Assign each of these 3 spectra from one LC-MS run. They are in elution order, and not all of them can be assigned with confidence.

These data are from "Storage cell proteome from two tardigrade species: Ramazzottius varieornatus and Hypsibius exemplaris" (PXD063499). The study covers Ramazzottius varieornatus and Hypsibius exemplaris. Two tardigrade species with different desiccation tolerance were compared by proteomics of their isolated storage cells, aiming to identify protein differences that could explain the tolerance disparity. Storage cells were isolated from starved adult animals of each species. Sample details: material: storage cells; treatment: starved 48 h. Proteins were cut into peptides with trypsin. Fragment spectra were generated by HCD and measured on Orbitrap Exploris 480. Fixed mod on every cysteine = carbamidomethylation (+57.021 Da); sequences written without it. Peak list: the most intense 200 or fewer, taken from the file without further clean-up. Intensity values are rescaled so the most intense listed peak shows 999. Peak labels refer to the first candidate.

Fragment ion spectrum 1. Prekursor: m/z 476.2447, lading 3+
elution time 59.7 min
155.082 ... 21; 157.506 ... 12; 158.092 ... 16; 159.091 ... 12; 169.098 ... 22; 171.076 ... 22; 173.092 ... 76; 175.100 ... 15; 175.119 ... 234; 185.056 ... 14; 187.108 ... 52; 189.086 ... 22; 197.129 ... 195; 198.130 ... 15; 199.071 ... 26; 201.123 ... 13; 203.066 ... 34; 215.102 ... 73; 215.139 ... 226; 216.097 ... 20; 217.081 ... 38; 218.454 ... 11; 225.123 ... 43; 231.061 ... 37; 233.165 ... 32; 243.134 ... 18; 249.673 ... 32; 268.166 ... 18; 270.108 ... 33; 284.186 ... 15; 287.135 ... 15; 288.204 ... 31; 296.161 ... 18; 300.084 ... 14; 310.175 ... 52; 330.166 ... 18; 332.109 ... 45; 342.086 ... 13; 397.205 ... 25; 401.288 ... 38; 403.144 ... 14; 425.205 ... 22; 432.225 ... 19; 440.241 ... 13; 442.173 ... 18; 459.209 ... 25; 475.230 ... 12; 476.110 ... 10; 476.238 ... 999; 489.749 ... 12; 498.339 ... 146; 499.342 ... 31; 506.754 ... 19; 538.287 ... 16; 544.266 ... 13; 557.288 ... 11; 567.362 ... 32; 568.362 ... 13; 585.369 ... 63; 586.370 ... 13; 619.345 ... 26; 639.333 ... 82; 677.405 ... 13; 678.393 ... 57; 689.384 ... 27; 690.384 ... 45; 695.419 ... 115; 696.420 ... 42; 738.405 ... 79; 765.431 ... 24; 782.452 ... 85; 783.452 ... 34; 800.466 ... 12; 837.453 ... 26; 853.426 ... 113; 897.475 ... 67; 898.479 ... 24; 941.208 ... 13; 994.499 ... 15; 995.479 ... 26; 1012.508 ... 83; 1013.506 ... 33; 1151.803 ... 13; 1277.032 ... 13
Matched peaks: none made
Candidate: no peptide assigned

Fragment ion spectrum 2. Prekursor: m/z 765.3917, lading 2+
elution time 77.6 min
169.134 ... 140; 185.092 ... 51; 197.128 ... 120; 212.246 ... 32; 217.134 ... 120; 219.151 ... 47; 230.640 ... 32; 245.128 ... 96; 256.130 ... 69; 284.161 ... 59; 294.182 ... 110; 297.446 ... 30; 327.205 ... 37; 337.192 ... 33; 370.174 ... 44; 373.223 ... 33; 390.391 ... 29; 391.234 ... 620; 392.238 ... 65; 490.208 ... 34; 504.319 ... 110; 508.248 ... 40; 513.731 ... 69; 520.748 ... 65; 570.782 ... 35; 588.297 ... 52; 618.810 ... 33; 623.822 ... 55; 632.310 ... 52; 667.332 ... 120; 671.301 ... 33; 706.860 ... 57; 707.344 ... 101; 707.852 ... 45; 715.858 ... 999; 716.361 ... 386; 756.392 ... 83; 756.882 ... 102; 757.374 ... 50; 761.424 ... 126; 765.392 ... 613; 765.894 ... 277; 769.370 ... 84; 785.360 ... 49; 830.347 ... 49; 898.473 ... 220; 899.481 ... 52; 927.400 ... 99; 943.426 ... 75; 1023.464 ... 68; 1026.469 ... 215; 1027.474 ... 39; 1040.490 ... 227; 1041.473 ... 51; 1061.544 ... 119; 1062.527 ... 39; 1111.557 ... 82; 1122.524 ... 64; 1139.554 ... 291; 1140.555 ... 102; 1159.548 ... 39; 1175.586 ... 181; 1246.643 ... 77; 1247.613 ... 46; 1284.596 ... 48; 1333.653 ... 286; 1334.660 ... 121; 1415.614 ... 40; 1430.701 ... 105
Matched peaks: 294.182 is y2 +FK | 391.234 is y3 +P | 504.319 is y4 +L | 761.424 is y6 +QE | 898.473 is y7 +H | 1061.544 is y8 +Y | 1175.586 is y9 +N | 588.297 is y9^2+ | 1246.643 is y10 +A | 623.822 is y10^2+ | 1333.653 is y11 +S | 667.332 is y11^2+ | 1430.701 is y12 +P | 715.858 is y12^2+ | 197.128 is b2 +VP | 284.161 is b3 +S | 632.310 is b6 +ANY | 769.370 is b7 +H | 1026.469 is b9 +QE | 513.731 is b9^2+ | 1139.554 is b10 +L | 618.810 is b11^2+ +P | 373.223 is y3-H2O | 706.860 is y12-H2O^2+ | 707.344 is y12-NH3^2+ | 337.192 is b4-H2O | 1122.524 is b10-NH3 | 169.134 is a2 | 1111.557 is a10 | 756.392 is parent-H2O^2+ | 756.882 is parent-NH3^2+ | 765.392 is parent^2+ | 185.092 is internal PS | 217.134 is internal PF-CO | 245.128 is internal PF | 256.130 is internal PSA | 370.174 is internal PSAN | 392.238 is y3 isotope | 707.852 is y12-NH3^2+ isotope | 716.361 is y12^2+ isotope | 765.894 is parent^2+ isotope | 899.481 is y7 isotope | 1027.474 is b9 isotope | 1140.555 is b10 isotope | 1334.660 is y11 isotope
Candidate: VPSANYHQELPFK (99%)
Precursor mass error: +0.9 ppm
Organism: Ramazzottius varieornatus

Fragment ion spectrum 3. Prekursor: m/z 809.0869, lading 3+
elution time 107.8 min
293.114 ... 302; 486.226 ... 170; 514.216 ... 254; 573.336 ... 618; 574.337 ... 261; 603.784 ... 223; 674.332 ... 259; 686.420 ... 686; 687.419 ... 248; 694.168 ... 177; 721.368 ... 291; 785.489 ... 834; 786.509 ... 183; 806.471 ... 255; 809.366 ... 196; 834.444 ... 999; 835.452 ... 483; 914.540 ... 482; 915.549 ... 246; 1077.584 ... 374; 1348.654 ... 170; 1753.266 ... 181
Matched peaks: 573.336 is y5 | 686.420 is y6 +I | 785.489 is y7 +V | 914.540 is y8 +E | 1077.584 is y9 +Y | 721.368 is b7 | 834.444 is b8 +L | 674.332 is b13^2+ | 293.114 is internal EY | 514.216 is internal PTGEE | 574.337 is y5 isotope | 687.419 is y6 isotope | 835.452 is b8 isotope | 915.549 is y8 isotope
Candidate: ILQHGDGLPTGEEYEVIADLVR picked at isotope +1 (90%)
Organism: Ramazzottius varieornatus